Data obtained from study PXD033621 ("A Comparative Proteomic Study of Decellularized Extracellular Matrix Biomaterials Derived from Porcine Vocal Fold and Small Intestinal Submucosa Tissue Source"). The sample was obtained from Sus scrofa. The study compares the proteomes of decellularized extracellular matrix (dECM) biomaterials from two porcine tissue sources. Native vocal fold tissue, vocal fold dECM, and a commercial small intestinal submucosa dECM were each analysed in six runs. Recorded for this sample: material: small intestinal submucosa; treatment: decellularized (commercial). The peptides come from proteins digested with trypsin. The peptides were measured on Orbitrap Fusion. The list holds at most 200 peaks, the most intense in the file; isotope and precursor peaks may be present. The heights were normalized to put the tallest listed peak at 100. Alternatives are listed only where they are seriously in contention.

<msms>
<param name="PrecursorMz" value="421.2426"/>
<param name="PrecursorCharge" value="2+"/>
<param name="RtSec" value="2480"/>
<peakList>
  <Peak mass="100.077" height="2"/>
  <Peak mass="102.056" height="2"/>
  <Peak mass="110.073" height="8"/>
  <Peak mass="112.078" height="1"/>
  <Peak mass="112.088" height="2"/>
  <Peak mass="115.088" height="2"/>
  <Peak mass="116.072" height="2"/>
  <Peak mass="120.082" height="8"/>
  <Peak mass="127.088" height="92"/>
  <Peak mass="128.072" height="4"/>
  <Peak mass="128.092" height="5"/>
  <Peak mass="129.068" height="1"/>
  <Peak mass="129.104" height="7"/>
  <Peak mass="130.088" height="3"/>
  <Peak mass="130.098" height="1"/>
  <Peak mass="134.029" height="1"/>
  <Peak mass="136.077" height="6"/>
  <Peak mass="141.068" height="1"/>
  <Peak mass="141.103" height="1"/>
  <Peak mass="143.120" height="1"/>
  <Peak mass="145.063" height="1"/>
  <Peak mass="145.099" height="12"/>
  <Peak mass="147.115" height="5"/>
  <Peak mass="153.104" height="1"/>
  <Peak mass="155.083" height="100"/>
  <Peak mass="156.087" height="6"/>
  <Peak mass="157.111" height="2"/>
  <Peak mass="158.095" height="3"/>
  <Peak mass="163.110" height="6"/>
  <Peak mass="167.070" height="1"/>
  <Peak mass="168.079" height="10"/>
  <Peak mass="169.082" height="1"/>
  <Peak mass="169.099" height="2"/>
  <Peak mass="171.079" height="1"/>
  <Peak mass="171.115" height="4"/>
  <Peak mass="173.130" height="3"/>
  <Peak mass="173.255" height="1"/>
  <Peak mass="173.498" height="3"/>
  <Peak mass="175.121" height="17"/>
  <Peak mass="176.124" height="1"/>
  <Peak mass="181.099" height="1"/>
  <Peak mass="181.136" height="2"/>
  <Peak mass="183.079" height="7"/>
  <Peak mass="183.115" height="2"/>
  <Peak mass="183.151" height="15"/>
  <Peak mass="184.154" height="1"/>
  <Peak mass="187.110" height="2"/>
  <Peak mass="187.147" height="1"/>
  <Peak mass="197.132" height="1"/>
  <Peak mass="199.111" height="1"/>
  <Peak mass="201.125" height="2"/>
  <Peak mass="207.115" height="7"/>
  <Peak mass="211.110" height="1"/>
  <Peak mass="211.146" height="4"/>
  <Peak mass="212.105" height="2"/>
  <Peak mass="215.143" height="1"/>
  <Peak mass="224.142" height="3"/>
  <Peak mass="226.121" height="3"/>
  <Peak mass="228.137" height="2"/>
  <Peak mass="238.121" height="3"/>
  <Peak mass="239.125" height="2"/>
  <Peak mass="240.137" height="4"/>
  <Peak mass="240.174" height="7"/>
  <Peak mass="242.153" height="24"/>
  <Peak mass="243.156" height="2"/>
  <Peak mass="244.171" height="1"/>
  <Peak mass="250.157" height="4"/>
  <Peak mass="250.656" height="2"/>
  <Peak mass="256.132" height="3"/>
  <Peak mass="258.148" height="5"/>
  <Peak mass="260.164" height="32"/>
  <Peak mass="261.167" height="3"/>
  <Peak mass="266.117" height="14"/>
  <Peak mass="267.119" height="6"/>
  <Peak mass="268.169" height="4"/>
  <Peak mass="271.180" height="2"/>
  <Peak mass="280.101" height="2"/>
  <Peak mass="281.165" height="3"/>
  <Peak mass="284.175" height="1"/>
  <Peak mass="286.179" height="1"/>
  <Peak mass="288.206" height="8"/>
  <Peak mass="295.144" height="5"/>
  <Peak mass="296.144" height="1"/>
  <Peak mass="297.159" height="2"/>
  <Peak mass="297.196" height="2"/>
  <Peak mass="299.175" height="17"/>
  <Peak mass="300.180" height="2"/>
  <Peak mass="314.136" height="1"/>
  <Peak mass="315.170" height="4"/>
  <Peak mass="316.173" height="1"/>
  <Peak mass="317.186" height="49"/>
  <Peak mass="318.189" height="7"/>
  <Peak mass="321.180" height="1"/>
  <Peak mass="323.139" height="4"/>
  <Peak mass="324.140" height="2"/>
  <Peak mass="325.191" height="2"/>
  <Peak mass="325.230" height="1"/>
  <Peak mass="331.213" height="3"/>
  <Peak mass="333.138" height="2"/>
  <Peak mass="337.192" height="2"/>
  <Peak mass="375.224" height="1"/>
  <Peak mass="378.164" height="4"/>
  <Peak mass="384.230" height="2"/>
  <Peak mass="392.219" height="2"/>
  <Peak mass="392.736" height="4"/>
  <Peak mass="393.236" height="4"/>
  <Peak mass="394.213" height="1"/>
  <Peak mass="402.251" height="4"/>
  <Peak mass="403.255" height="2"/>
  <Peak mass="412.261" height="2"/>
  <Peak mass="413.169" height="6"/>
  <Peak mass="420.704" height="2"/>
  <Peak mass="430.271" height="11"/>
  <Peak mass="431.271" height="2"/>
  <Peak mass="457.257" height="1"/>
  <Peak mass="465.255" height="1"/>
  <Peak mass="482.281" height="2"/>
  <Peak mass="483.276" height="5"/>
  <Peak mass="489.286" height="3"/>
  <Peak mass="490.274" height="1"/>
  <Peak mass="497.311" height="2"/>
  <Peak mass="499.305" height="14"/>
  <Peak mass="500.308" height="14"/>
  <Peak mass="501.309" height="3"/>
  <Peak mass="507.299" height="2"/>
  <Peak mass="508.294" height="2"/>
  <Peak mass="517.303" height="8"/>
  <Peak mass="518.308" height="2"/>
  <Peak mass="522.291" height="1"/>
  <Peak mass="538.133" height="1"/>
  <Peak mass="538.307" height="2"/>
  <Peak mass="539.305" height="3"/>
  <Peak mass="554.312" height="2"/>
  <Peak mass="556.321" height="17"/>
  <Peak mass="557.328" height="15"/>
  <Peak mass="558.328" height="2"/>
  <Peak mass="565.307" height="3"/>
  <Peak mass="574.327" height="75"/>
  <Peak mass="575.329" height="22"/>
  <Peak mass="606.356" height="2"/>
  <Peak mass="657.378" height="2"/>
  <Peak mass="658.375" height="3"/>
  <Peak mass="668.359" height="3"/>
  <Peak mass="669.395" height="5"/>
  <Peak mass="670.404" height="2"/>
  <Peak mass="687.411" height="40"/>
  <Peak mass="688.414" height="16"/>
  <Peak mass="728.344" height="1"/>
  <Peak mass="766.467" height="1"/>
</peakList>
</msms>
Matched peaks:
mz,ion
127.088,a2
128.092,a2 13C
129.104,y1-18
130.088,y1-17
143.120,IG-28 internal
145.063,GS internal
147.115,y1
155.083,b2
156.087,b2 13C
171.079,GP(+15.99) internal
171.115,IG internal
173.130,SI-28 internal
183.115,SI-18 internal
183.151,PI-28 internal
184.154,PI-28 internal 13C
201.125,SI internal
211.146,PI internal
240.137,IGS-18 internal
240.174,a3
242.153,y2-18
243.156,y2-18 13C
250.157,b3-18
258.148,IGS internal
260.164,y2
261.167,y2 13C
268.169,b3
297.196,a4
299.175,y3-18
300.180,y3-18 13C
315.170,GSIG internal
316.173,GSIG internal 13C
317.186,y3
318.189,y3 13C
325.191,b4
392.736,y8^2
393.236,y8^2 13C
394.213,b5-18
412.261,y4-18
430.271,y4
431.271,y4 13C
507.299,b6-18
517.303,y5
518.308,y5 13C
556.321,y6-18
574.327,y6
575.329,y6 13C
669.395,y7-18
670.404,y7-18 13C
687.411,y7
688.414,y7 13C
Matches:
1) GPIGSIGP(+15.99)K (75%)
Precursor neutral mass: 840.471 Da